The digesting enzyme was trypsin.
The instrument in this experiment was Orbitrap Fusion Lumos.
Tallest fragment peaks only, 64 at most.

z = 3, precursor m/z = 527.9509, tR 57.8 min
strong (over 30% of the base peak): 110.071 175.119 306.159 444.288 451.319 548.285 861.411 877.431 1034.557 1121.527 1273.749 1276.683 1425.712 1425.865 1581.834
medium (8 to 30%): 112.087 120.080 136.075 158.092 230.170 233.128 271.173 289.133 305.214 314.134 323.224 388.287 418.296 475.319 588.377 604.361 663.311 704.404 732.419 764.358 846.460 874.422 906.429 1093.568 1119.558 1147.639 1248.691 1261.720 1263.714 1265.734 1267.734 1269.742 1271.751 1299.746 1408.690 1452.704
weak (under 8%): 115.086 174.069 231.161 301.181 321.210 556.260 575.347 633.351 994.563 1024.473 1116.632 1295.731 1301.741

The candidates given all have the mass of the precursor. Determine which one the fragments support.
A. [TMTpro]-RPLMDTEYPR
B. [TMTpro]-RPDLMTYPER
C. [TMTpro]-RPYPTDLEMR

Answer: C

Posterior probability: 99%
Peak identities: {"112.087": "imm(R-17)", "136.075": "imm(Y)", "158.092": "y1-17", "175.119": "y1", "231.161": "b1^2", "271.173": "b2-17^2", "289.133": "y2-17", "305.214": "cleaved tag", "306.159": "y2", "314.134": "internal PTD", "548.285": "y4", "556.260": "internal PTDLE", "663.311": "y5", "704.404": "b3-17", "764.358": "y6", "861.411": "y7", "1024.473": "y8", "1034.557": "b6", "1121.527": "y9", "1147.639": "b7", "1248.691": "a8", "1276.683": "b8", "1581.834": "p"}